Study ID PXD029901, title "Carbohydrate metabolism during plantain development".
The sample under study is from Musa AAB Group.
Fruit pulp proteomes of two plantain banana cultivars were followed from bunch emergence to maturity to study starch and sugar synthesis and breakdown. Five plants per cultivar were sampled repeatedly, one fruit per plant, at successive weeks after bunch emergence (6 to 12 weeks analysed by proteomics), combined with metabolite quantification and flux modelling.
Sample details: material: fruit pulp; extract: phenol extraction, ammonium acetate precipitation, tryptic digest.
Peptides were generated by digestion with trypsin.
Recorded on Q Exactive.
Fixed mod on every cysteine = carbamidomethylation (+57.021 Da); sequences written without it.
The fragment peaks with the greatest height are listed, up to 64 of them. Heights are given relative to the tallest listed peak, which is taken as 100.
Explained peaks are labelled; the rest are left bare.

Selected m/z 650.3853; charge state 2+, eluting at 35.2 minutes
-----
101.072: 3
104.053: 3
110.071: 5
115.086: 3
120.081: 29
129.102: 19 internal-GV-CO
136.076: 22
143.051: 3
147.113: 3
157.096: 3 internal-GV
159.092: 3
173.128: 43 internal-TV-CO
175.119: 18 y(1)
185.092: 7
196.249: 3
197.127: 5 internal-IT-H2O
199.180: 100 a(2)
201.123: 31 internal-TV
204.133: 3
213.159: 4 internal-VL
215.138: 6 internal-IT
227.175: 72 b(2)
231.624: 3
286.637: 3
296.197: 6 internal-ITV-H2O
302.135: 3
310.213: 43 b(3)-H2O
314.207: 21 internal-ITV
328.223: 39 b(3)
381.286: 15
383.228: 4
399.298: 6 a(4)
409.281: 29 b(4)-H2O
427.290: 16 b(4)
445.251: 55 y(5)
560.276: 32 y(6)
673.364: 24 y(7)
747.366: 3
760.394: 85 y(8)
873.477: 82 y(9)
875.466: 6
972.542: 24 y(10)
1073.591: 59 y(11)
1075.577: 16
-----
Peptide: LITVLSIDGGGVR (confident)
Matched intensity: 85% | Bonds covered: 8 of 12 | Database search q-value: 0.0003 | Precursor neutral mass: 1298.756 Da | Order taken from the database: G9-V12